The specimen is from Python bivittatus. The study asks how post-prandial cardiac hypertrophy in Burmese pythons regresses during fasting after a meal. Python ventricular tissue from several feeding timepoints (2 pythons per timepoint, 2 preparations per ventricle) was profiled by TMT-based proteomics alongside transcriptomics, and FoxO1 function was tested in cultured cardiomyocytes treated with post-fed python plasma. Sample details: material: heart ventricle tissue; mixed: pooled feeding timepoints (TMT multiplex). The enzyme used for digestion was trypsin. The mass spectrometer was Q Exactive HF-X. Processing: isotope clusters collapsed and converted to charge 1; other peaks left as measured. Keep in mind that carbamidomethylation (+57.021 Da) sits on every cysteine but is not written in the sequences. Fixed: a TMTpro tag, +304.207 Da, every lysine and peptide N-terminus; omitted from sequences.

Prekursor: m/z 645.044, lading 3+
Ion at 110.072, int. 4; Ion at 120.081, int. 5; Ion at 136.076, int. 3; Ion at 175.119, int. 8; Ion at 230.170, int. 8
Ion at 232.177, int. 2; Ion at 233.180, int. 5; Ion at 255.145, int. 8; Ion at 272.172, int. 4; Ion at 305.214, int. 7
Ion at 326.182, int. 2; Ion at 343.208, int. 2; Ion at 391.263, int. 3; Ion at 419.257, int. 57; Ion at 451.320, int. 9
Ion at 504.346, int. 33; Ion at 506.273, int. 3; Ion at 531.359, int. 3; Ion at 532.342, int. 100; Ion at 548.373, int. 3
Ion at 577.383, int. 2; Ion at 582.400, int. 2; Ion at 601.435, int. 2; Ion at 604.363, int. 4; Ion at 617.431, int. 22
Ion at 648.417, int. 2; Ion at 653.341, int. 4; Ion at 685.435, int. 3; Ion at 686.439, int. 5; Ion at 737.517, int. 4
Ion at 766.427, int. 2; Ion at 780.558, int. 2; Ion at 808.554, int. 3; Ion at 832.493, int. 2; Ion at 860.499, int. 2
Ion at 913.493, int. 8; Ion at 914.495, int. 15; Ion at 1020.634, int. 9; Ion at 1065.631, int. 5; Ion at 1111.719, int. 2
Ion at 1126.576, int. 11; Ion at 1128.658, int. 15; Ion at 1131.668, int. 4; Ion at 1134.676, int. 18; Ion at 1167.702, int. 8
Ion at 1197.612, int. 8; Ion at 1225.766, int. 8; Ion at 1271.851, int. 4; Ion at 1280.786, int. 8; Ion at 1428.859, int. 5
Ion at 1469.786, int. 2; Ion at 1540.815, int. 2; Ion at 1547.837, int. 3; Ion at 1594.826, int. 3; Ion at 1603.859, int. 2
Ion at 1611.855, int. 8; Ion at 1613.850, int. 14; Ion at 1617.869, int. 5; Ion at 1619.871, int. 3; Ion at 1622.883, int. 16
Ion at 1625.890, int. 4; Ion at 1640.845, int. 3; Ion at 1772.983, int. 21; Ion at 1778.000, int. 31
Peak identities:
175.119 y1 +R
272.172 y2 +P
343.208 y3 +A
506.273 y4 +Y
653.341 y5 +F
766.427 y6 +I
913.493 y7 +F
737.517 b1 +K
808.554 b2 +A
1020.634 b4 +PD
1167.702 b5 +F
1280.786 b6 +I
255.145 y2-NH3
326.182 y3-NH3
780.558 a2
120.081 Imm-F
136.076 Imm-Y
305.214 intact tag
Suggested sequence: KAPDFIFYAPR
Est. probability: 0.90
PTMs: only the fixed ones; Formula: C81[13C]14H143N17[15N]4O21; Theoretical neutral mass: 1932.1118 Da; Matched intensity: 16%; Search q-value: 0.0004; Neutral mass: 1932.110 Da; Order not shown by the fragments: P3-D4